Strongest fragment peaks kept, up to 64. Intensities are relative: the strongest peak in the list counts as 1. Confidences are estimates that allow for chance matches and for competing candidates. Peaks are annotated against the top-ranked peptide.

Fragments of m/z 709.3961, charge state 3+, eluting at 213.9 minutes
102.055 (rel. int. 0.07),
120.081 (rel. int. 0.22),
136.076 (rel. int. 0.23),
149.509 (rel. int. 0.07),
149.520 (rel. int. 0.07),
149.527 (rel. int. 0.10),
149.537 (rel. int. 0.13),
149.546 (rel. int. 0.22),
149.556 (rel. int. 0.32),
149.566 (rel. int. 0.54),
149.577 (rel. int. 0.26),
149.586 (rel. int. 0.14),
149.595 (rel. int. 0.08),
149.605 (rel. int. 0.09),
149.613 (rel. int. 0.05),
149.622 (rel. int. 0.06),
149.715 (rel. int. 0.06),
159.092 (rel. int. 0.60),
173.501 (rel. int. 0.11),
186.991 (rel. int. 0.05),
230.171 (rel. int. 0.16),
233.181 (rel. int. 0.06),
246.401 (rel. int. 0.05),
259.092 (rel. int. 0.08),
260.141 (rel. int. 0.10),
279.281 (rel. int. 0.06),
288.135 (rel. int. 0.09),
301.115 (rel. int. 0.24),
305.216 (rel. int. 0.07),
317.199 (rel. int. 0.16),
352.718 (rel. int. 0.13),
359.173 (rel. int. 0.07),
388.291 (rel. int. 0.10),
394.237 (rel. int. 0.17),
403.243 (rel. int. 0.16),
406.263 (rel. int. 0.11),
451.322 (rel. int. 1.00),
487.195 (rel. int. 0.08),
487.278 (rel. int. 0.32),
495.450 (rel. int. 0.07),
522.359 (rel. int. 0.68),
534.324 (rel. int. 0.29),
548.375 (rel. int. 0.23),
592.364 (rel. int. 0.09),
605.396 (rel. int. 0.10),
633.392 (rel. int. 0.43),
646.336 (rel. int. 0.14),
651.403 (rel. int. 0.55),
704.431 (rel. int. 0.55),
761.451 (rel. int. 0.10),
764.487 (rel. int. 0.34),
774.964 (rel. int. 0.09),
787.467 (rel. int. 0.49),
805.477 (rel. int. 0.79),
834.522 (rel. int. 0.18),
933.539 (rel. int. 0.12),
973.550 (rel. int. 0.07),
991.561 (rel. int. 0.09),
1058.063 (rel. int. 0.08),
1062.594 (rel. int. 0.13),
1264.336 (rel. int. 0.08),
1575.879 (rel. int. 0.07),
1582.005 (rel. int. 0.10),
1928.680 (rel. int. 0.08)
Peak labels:
| m/z | ion |
|---|---|
| 102.055 | imm(E) |
| 159.092 | imm(W) |
| 260.141 | int. TW-CO |
| 288.135 | int. TW |
| 301.115 | int. AND |
| 305.216 | intact tag |
| 317.199 | y3-H2O++ |
| 359.173 | int. ATW |
| 406.263 | b1 |
| 451.322 | y1 |
| 487.195 | int. WAND |
| 522.359 | y2 |
| 534.324 | b2 |
| 605.396 | a3 |
| 633.392 | b3 |
| 651.403 | y3 |
| 704.431 | b4 |
| 764.487 | y4 |
| 787.467 | b5-H2O |
| 805.477 | b5 |
| 973.550 | b6-H2O |
| 991.561 | b6 |
| 1062.594 | b7 |
Proposed sequence: [TMTpro]-TQVATWANDALEAK[TMTpro] - very high
Modifications: a TMTpro tag on the N-terminus and a TMTpro tag on K14 | Molecular formula: C82[13C]14H154N20[15N]4O29 | Calculated monoisotopic mass: 2125.1665 Da | Explained intensity: 56% | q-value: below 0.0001 | Protein match: Probable RNA-binding protein 19 (Rbm19, Q8R3C6) | Taxon: Mus musculus | Order taken from the database: N8-A10

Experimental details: Taxonomy: Mus musculus. Protein digestion was performed with trypsin. Tandem mass spectra were obtained on Orbitrap Fusion by means of HCD fragmentation.